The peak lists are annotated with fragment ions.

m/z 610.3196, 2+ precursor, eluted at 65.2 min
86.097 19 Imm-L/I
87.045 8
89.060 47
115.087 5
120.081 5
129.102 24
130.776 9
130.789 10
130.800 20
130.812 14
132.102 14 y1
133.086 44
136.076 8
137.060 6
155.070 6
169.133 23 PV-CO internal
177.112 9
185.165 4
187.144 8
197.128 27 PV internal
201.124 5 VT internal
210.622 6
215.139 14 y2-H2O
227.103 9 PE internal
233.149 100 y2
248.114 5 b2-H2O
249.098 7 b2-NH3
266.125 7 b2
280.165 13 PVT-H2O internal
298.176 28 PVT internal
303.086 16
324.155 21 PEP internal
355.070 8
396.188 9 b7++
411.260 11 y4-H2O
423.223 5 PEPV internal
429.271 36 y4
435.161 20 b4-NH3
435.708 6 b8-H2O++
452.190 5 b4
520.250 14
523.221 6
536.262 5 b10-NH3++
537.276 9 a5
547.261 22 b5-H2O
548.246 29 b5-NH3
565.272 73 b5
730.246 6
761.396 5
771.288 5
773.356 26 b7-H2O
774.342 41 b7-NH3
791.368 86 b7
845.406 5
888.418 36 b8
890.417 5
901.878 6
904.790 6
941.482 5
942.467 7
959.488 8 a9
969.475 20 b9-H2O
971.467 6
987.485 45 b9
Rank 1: QHEGLPEPVTL, probability 99%
Mass error: +0.2 ppm | Matched intensity: 70% | Cleavages seen: 7 of 10 | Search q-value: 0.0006

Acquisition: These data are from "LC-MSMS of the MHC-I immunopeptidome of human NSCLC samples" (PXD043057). Taxonomy: Homo sapiens. Sample details: material: lung tumor tissue; clinical group: non-small cell lung carcinoma; extract: MHC class I immunoprecipitation (W6/32), eluted peptides. The peptides were measured without protease digestion. The mass spectrometer was orbitrap.